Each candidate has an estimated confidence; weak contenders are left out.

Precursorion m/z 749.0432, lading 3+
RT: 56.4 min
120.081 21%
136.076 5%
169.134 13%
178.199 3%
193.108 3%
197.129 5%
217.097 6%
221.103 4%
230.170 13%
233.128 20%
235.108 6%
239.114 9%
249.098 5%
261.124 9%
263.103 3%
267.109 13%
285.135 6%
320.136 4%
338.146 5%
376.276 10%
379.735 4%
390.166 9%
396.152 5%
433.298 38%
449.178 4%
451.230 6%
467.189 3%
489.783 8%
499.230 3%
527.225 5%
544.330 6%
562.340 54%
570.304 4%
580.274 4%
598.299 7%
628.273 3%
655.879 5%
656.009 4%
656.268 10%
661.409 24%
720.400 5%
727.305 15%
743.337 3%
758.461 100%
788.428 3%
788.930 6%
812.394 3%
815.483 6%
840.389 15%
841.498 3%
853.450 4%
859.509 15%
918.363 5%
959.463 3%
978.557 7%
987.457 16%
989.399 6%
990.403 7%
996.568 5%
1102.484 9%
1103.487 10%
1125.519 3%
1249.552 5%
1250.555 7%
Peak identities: imm. F 120.081, imm. Y 136.076, int. PV-CO 169.134, int. PV 197.129, int. HT-H2O 221.103, tag ion 230.170, int. PY-CO 233.128, a2+ 235.108, int. HT 239.114, int. EH-H2O 249.098, int. PY 261.124, b2+ 263.103, int. EH 267.109, int. FH 285.135, int. HEA-H2O 320.136, int. HEA 338.146, y1+ 376.276, y5++ 379.735, int. PYE 390.166, int. EHE 396.152, y2+ 433.298, int. HEAL 451.230, int. EHEA 467.189, y7-H2O++ 489.783, int. PYEH 527.225, y3-H2O+ 544.330, y3+ 562.340, int. PYEHE 656.268, y4+ 661.409, int. PYEHEA 727.305, y5+ 758.461, y12-H2O++ 788.428, y6-H2O+ 841.498, y6+ 859.509, b7+ 918.363, y7-H2O+ 978.557, b8+ 989.399, b8+ isotope 990.403, y7+ 996.568, b9+ 1102.484, b9+ isotope 1103.487, b10+ 1249.552, b10+ isotope 1250.555
Candidate: FDPYEHEALFHTPVEGK[TMT6plex], confident, 99%
Calculated monoisotopic mass: 2244.1054 Da
Error: +1.0 ppm
Order taken from the database: F1-D2, P3-E7

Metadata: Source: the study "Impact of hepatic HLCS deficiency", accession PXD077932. Sampled organism(s): Mus musculus. Sample details: run type: fraction series; material: liver; genotype: Hlcs floxed; time: 24 h fasted; tmt mix: eGFP-injected control and iCre-injected Hlcs liver knockout; fraction: 18. The digesting enzyme was trypsin. The instrument was Orbitrap Fusion Lumos, and the fragmentation method was HCD.